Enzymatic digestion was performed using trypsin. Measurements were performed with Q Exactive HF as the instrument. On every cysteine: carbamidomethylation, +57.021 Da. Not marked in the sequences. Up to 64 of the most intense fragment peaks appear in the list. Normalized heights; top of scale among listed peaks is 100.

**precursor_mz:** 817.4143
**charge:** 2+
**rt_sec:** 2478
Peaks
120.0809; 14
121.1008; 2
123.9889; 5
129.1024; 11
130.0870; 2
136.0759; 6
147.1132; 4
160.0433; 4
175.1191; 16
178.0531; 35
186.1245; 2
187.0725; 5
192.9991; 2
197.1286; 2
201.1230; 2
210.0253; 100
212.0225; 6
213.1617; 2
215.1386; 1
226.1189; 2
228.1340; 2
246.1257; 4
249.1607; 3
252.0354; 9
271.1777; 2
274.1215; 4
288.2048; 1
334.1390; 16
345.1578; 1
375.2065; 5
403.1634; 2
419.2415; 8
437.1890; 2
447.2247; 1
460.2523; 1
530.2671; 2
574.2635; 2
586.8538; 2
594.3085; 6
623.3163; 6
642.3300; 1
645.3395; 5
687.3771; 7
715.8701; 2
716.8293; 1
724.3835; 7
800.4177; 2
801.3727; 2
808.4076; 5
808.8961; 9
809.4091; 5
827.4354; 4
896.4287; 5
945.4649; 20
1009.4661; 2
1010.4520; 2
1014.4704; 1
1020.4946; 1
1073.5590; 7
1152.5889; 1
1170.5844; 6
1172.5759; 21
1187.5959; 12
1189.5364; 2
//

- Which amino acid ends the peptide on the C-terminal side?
  R, arginine.

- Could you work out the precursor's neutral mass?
  With 1.00728 as the proton mass, (m/z − 1.00728) × 2 = 1632.814 Da.

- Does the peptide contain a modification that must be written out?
  No modification to report.

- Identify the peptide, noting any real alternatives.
  GEFLNKEEGNEVLR, probability 99%

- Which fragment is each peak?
  * 120.0809 = Imm-F
* 175.1191 = y1
* 187.0725 = b2
* 271.1777 = y2-NH3
* 288.2048 = y2
* 334.1390 = b3
* 447.2247 = b4
* 594.3085 = y10^2+
* 642.3300 = y11-NH3^2+
* 687.3771 = y6
* 715.8701 = y12-NH3^2+
* 724.3835 = y12^2+
* 801.3727 = b7-NH3
* 808.4076 = p-H2O^2+
* 808.8961 = p-NH3^2+
* 945.4649 = y8
* 1073.5590 = y9
* 1170.5844 = y10-NH3
* 1187.5959 = y10

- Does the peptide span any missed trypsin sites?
  No cut occurred after K6, so the count is 1.

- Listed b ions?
  b2, b3 and b4.

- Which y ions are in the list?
  y1, y2, y6, y8, y9, y10 and y12.

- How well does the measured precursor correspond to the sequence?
  The m/z calculates to 817.4127, so the error is +2.0 ppm.